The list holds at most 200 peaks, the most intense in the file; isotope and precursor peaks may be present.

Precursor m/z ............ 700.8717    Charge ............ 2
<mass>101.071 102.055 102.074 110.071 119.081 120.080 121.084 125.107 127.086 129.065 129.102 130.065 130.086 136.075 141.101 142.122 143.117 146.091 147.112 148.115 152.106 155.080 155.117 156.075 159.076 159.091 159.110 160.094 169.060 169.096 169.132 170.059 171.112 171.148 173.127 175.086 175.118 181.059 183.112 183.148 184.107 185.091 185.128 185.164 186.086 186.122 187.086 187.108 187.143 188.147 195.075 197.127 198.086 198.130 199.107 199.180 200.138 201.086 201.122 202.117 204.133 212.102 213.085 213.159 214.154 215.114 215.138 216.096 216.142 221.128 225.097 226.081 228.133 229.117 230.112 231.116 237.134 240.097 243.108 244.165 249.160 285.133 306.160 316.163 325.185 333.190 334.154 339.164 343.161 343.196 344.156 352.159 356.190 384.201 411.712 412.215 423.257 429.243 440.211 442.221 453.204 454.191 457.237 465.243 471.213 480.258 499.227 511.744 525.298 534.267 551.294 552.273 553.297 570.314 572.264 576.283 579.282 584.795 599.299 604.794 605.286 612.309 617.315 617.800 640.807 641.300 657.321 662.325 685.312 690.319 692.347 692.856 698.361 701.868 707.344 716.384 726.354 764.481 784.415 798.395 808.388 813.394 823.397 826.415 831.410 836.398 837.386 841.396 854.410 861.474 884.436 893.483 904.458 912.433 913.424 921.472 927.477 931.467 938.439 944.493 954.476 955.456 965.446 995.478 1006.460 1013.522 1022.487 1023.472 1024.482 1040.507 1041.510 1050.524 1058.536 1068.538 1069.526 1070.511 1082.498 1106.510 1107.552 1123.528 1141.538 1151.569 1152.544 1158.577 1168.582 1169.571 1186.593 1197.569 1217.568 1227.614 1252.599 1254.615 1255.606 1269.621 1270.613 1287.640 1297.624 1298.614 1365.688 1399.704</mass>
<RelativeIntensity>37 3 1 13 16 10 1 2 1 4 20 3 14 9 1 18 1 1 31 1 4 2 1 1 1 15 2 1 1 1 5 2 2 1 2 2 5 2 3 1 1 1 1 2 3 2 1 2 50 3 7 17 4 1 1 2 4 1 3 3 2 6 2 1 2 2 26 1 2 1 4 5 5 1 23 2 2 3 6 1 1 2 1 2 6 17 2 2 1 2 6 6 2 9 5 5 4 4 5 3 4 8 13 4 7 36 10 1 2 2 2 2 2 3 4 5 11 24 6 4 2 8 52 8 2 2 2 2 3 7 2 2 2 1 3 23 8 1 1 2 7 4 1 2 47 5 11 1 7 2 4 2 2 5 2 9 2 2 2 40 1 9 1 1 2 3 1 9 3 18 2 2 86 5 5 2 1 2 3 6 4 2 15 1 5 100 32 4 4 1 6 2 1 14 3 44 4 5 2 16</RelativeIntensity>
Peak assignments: [(147.112, "y1 +K"), (333.190, "y2 +W"), (480.258, "y3 +F"), (617.315, "y4 +H"), (716.384, "y5 +V"), (831.410, "y6 +D"), (944.493, "y7 +L"), (1058.536, "y8 +N"), (1186.593, "y9 +Q"), (1287.640, "y10 +T"), (215.138, "b2 +IT"), (343.196, "b3 +Q"), (457.237, "b4 +N"), (784.415, "b7 +LDV"), (921.472, "b8 +H"), (1068.538, "b9 +F"), (1254.615, "b10 +W"), (129.102, "y1-H2O"), (130.086, "y1-NH3"), (316.163, "y2-NH3"), (813.394, "y6-H2O"), (1168.582, "y9-H2O"), (1169.571, "y9-NH3"), (584.795, "y9-H2O++"), (1269.621, "y10-H2O"), (197.127, "b2-H2O"), (325.185, "b3-H2O"), (440.211, "b4-NH3"), (553.297, "b5-NH3"), (1050.524, "b9-H2O"), (187.143, "a2"), (429.243, "a4"), (893.483, "a8"), (692.347, "precursor-NH3++"), (200.138, "internal NL-CO"), (201.122, "internal LD-CO"), (202.117, "internal TQ-CO"), (212.102, "internal TQ-H2O"), (215.114, "internal QN-CO"), (228.133, "internal NL"), (229.117, "internal LD"), (230.112, "internal TQ"), (237.134, "internal VH"), (243.108, "internal QN"), (285.133, "internal HF"), (306.160, "internal FW-CO"), (334.154, "internal FW"), (343.161, "internal NLD"), (344.156, "internal TQN"), (352.159, "internal DVH"), (356.190, "internal QNL"), (384.201, "internal VHF"), (465.243, "internal LDVH"), (471.213, "internal HFW"), (499.227, "internal DVHF"), (101.071, "Imm-Q"), (110.071, "Imm-H"), (120.080, "Imm-F"), (159.091, "Imm-W"), (102.074, "Imm-Q isotope"), (121.084, "Imm-F isotope"), (148.115, "y1 isotope"), (160.094, "Imm-W isotope"), (188.147, "a2 isotope"), (198.130, "b2-H2O isotope"), (216.142, "b2 isotope"), (231.116, "internal TQ isotope"), (1270.613, "y10-H2O isotope")]
Candidates: {"ITQNLDVHFWK": "secure, 99%"}
PTMs: none
Theoretical neutral mass: 1399.7248 Da
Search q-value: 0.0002
Measured neutral mass: 1399.729 Da

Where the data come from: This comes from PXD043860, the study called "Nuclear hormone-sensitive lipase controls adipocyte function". This one is from Homo sapiens. Proteolysis: trypsin. These spectra were measured on Q Exactive. These are deconvoluted peaks, so an ion of higher charge, the precursor included, can appear at its 1+ m/z.